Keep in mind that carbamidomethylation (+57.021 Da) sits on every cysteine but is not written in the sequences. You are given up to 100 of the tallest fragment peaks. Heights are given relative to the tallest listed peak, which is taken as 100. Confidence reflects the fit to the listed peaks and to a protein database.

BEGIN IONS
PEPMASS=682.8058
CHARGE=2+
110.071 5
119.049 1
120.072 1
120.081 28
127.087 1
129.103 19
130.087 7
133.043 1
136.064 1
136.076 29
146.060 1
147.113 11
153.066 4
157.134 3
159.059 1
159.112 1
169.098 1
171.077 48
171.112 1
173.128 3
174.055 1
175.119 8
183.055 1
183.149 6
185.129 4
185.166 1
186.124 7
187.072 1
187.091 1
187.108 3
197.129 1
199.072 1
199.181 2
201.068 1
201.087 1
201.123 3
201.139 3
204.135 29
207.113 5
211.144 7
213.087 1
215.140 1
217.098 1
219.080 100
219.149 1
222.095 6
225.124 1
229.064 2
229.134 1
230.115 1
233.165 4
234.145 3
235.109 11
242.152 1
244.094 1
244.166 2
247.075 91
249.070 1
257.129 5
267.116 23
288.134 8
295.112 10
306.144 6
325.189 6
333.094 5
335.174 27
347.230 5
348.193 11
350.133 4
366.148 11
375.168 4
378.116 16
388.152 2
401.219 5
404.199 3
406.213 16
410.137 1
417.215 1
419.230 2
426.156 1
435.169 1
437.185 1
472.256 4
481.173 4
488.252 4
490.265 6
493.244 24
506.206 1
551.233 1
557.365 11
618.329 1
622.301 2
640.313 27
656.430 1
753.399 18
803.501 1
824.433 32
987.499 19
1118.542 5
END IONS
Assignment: DMMYALFSAMGK, probability 0.99
Molecular formula: C60H93N13O17S3
Calculated mass: 1363.5975 Da
Intensity explained: 74%
Cleavages seen: 10 of 11
Neutral mass: 1363.597 Da
Fragment matches:
  219.08 a2
  247.08 b2
  824.43 y8
  204.14 y2
  136.08 Y immonium
  120.08 F immonium
  640.31 y6
  335.17 y3
  493.24 y5
  267.12 internal MY-CO
  129.10 y1-H2O
  987.50 y9
  753.40 y7
  406.21 y4
  378.12 b3
  366.15 internal MYA
  147.11 y1
  348.19 internal YAL
  235.11 internal YA
  295.11 internal MY
  288.13 internal FSA-H2O
  130.09 y1-NH3
  186.12 y2-H2O
  306.14 internal FSA
  207.11 internal YA-CO
  1118.54 y10
  185.13 internal AL
  187.11 y2-NH3
  157.13 internal AL-CO
  419.23 internal ALFS
  229.06 b2-H2O
  622.30 y6-H2O
  437.19 internal FSAM

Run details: Species in the dataset: Spodoptera frugiperda and Trichoplusia ni. Conditions of this sample: strain: Sf21; material: cells; extract: tryptic peptides, high pH reversed-phase prefractionated; method: MaxQuant Andromeda peak list, HCD FTMS. Cleaved with trypsin. Note that fragments of known charge are reported as if singly charged.